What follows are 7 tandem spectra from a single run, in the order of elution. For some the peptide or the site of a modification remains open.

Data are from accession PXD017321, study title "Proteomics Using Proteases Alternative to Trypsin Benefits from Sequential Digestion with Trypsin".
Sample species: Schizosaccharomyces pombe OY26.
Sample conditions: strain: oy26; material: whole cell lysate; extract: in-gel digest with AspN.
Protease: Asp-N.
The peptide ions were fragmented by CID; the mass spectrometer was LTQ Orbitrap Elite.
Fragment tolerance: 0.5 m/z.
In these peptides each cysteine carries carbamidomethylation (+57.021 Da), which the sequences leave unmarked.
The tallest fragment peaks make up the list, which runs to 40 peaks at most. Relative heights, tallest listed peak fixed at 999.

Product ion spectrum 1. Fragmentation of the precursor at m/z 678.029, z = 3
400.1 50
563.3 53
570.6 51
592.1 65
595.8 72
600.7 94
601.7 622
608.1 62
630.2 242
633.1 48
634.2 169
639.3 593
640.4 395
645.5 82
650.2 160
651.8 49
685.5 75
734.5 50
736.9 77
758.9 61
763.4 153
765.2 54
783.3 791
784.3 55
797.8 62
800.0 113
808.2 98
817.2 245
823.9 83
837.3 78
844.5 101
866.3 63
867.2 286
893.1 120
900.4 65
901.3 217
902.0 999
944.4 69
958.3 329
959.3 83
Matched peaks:
- y10^2, 570.6
- y14^2, 817.2
- b4, 400.1
- b7, 765.2
- b16^2, 901.3
- b16^3, 601.7
- b17^2, 958.3
- b17^3, 639.3
- y14-H2O^2, 808.2
- b14-H2O^2, 763.4
Candidate peptides:
1) DGKVTTYKPNRVPSEEIV (highly likely)
Explained intensity: 34%
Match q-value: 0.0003
Protein match: Adenosine kinase (ado1, P78825)
Observed mass: 2031.065 Da

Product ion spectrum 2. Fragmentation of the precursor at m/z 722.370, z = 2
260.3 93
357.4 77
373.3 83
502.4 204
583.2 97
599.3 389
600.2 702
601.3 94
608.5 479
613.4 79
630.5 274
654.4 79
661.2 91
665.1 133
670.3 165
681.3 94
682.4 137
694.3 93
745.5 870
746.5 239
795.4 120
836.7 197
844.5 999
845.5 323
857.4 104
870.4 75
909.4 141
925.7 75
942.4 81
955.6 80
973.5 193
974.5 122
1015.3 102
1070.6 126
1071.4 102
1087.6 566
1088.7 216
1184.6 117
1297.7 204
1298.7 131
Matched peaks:
- y2, 260.3
- y4, 502.4
- y5, 630.5
- y6, 745.5
- y7, 844.5
- y8, 973.5
- y9, 1087.6
- y10^2, 608.5
- y11^2, 665.1
- b3, 357.4
- b5, 600.2
- b8, 942.4
- b10, 1184.6
- b11, 1297.7
- y5-NH3, 613.4
- y8-H2O, 955.6
- y9-NH3, 1070.6
- y10-H2O^2, 599.3
- b5-NH3, 583.2
- b6-H2O, 681.3
- b6-NH3, 682.4
- y3 or y6^2, 373.3
- b5 M+1, 601.3
- y6 M+1, 746.5
- y7 M+1, 845.5
- y8 M+1, 974.5
- y9 M+1, 1088.7
- b11 M+1, 1298.7
Candidate peptides:
1) DLQNEVDQELLK (almost certain)
Explained intensity: 84%
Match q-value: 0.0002
Protein match: Eukaryotic peptide chain release factor GTP-binding subunit (sup35, O74718)
Observed mass: 1442.725 Da

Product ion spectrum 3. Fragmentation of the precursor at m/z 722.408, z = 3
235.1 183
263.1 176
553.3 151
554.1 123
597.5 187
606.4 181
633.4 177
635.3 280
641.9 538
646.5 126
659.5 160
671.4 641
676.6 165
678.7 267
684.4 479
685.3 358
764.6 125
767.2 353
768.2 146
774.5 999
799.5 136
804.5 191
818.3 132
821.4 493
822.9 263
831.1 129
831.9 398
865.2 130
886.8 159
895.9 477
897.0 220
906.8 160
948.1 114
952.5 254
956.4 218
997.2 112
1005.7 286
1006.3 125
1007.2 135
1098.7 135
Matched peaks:
- y12^2, 659.5
- y14^2, 767.2
- y15^2, 831.1
- y16^2, 895.9
- y16^3, 597.5
- y17^2, 952.5
- y17^3, 635.3
- y18^3, 684.4
- b2, 263.1
- b5, 633.4
- b9^2, 553.3
- b13^2, 764.6
- b14^2, 821.4
- b16^2, 906.8
- b17^2, 956.4
- b18^2, 1005.7
- a2, 235.1
Candidate peptides:
1) DFLEQSKTRPLVLINGVVH (almost certain)
Explained intensity: 43%
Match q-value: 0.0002
Protein match: Probable acyl-CoA desaturase (SPCC1281.06c, O94523)
Observed mass: 2164.202 Da

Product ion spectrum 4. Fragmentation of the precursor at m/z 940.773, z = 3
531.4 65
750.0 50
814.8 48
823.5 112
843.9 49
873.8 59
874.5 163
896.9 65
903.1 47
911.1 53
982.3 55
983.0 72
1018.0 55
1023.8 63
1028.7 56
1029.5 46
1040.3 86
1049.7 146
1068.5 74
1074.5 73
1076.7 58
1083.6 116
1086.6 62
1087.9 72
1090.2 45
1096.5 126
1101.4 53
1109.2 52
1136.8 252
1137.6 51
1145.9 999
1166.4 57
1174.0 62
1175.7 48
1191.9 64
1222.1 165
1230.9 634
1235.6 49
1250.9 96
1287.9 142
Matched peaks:
- y5, 531.4
- y10, 1074.5
- y11, 1175.7
- b15^2, 750.0
- b16^2, 823.5
- b17^2, 873.8
- b22^2, 1145.9
- b23^2, 1174.0
- b24^2, 1230.9
- b25^2, 1287.9
- b22-H2O^2, 1136.8
Candidate peptides:
1) DVGCGVGGPAREITEFTGCNLVGLNNN (highly likely)
Explained intensity: 54%
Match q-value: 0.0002
Protein match: Sterol 24-C-methyltransferase erg6 (erg6, O14321)
Observed mass: 2819.297 Da

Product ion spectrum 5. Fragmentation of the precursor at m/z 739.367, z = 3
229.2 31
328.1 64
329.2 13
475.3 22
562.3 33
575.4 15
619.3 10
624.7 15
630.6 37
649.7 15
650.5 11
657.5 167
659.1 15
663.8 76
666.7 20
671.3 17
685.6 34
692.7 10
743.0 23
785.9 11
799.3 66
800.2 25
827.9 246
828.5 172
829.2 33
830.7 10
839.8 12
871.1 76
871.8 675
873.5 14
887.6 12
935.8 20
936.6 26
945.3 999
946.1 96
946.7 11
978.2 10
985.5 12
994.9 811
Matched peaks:
- y12^2, 685.6
- y13^2, 743.0
- y14^2, 799.3
- y15^2, 827.9
- y16^2, 871.8
- y17^2, 945.3
- y17^3, 630.6
- y18^2, 994.9
- b2, 229.2
- b3, 328.1
- b4, 475.3
- b5, 562.3
- y18-H2O^3, 657.5
Candidate peptides:
1) DIVFSGLDADFAGEIEKSFR (highly likely)
Explained intensity: 81%
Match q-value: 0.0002
Protein match: Aspartate-semialdehyde dehydrogenase (hom2, P78780)
Observed mass: 2215.079 Da

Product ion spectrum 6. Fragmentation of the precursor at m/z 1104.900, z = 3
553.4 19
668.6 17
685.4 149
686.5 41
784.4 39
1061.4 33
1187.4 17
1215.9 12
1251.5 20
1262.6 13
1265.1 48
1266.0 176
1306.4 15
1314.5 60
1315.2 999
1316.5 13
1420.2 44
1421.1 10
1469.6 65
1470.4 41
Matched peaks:
- y6, 685.4
- y7, 784.4
- b23^2, 1265.1
- b24^2, 1314.5
- b26^2, 1420.2
- b27^2, 1469.6
- y6 M+1, 686.5
Candidate peptides:
1) DIAERSQYVNAANTISELLHFGVVPIVNEN (about even)
Observed mass: 3311.678 Da

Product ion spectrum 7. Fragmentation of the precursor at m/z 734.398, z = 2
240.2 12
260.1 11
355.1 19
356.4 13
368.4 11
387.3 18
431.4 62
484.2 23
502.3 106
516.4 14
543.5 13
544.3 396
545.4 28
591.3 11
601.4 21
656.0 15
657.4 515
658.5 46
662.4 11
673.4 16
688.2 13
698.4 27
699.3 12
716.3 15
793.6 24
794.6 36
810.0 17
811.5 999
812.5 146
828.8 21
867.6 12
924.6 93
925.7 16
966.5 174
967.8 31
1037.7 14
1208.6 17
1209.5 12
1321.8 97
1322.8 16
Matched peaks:
- y4, 502.3
- y5, 601.4
- y7, 811.5
- y8, 924.6
- b3, 431.4
- b4, 544.3
- b5, 657.4
- b8, 966.5
- b11, 1321.8
- y4-H2O, 484.2
- y7-H2O, 793.6
- y7-NH3, 794.6
- b4 M+1, 545.4
- b5 M+1, 658.5
- y7 M+1, 812.5
- y8 M+1, 925.7
- b11 M+1, 1322.8
Candidate peptides:
1) [+42.0106]-MEQLIPLVNQLQ (almost certain)
Explained intensity: 89%
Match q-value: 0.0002
Protein match: Dynamin-related protein dnm1 (dnm1, Q09748)
Observed mass: 1466.781 Da